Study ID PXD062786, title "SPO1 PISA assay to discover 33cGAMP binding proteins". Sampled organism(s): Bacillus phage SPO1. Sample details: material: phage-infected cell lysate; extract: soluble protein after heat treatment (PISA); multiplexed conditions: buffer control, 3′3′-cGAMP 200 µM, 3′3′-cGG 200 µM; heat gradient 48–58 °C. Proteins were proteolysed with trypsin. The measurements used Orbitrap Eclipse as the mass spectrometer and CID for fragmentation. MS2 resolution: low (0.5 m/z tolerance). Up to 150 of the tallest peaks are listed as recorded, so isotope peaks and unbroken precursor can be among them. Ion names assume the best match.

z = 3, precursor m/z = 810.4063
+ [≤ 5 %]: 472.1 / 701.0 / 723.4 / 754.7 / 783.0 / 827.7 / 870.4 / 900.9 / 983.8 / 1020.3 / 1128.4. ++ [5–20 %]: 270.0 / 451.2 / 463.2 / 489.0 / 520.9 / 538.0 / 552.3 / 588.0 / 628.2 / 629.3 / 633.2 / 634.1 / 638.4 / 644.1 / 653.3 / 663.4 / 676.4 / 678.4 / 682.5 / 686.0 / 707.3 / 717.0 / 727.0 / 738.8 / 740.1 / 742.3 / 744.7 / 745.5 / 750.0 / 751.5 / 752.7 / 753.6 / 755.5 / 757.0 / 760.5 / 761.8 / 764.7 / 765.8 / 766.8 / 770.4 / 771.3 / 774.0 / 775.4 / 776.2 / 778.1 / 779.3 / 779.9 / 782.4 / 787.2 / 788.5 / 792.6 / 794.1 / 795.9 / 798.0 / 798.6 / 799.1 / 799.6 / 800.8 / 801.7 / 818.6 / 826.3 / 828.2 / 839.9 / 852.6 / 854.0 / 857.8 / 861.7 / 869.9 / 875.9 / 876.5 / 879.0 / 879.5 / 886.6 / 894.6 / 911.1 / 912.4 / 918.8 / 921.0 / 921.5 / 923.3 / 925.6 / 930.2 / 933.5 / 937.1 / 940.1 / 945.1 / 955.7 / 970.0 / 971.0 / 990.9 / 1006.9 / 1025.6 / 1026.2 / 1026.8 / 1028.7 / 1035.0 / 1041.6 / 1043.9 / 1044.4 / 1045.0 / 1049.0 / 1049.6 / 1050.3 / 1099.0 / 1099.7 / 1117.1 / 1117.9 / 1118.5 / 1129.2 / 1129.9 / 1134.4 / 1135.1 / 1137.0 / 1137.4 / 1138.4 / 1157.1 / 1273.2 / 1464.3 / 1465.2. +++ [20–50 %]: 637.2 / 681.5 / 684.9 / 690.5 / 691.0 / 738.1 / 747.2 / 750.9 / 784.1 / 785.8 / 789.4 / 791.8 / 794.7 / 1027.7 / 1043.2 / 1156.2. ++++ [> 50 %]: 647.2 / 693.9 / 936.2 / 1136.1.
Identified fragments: y4 489.0, y5 588.0, y11++ 637.2, b9++ 647.2, b10-H2O++ 681.5, b10++ 690.5, y12++ 693.9, b11-H2O++ 738.1, b4 740.1, b11++ 747.2, y6 or y13++ 750.9, y14++ 801.7, b13++ 839.9, y7 879.0, b6-NH3 911.1, y8 936.2, y8 isotope 937.1, y17++ 983.8, b16++ 1035.0, b7 1043.2, y10 1136.1, y10 isotope 1137.0, b8-H2O 1138.4, b8 1156.2, b8 isotope 1157.1, y11 1273.2
Ranked matches:
* (tmtpro)-SANYSTDLHSLGQYVQEGR, high
Mods: a TMTpro tag on the N-terminus
Theoretical neutral mass: 2428.1944 Da
Backbone bonds with an ion: 13 of 18
Neutral mass: 2428.197 Da
Termini: one end was not made by the enzyme